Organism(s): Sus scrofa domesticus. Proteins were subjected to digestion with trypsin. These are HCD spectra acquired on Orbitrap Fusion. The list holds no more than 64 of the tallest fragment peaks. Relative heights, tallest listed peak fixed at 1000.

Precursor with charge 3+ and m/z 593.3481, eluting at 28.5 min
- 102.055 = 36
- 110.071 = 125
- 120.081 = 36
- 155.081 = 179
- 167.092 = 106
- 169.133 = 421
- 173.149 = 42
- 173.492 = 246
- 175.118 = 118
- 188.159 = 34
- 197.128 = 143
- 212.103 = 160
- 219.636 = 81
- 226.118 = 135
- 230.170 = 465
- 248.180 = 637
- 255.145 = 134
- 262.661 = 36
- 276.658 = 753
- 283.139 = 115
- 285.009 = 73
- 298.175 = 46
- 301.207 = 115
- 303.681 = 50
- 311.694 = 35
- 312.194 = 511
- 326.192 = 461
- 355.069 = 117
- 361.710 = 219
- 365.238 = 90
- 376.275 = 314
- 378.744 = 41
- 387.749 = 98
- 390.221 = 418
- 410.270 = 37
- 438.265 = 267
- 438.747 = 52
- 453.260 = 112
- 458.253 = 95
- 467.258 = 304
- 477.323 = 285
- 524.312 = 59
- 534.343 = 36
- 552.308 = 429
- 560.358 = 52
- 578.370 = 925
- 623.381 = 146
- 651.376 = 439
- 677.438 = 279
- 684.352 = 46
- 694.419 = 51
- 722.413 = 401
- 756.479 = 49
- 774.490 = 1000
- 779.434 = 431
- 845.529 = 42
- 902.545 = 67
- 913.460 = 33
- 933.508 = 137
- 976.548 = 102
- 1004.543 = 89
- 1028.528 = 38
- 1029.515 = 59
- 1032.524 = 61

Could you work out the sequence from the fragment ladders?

Precursor at m/z 593.3481 and 3+, hence neutral mass 1777.022 Da.

Take water plus a proton (19.018) as the start and read the y series from the C-terminus:
y1 376.275: +357.257 = K(+229.16)
y2 477.323: +101.048 = T
y3 578.370: +101.047 = T
y4 677.438: +99.068 = V
y5 774.490: +97.052 = P
y6 845.529: +71.039 = A
y7 902.545: +57.016 = G
From the last y ion to the intact peptide (MH+): 875.48 = an unresolved gap

b series read N-terminus first; origin at a proton (1.007):
b1 301.207: +300.200 = A with the terminal +229.16
b2 438.265: +137.058 = H
b3 552.308: +114.043 = N
b4 651.376: +99.068 = V
b5 722.413: +71.037 = A
b6 779.434: +57.021 = G
b8 933.508: +154.074 = possibly G + P
b9 1004.543: +71.035 = A

Between the cleavages of b 779.434 and y 902.545, by the precursor mass: 97.06 = P

So the match is [+229.1629]-AHNVAGPGAPVTTK[+229.1629], and its mass works out to 1777.025 Da.

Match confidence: secure, 99%
Assigned peaks: 110.071: imm H | 155.081: GP internal | 169.133: PV-CO internal | 197.128: PV internal | 212.103: GPG internal | 219.636: b2++ | 226.118: AGP internal | 230.170: whole tag | 276.658: b3++ | 283.139: AGPG internal | 298.175: PVT internal | 301.207: b1 | 326.192: b4++ | 361.710: b5++ | 376.275: y1 | 378.744: y5-H2O++ | 387.749: y5++ | 390.221: b6++ | 410.270: a2 | 438.265: b2 | 438.747: b7++ | 458.253: b8-H2O++ | 467.258: b8++ | 477.323: y2 | 524.312: a3 | 552.308: b3 | 560.358: y3-H2O | 578.370: y3 | 623.381: a4 | 651.376: b4 | 677.438: y4 | 694.419: a5 | 722.413: b5 | 756.479: y5-H2O | 774.490: y5 | 779.434: b6 | 845.529: y6 | 902.545: y7 | 933.508: b8 | 976.548: a9 | 1004.543: b9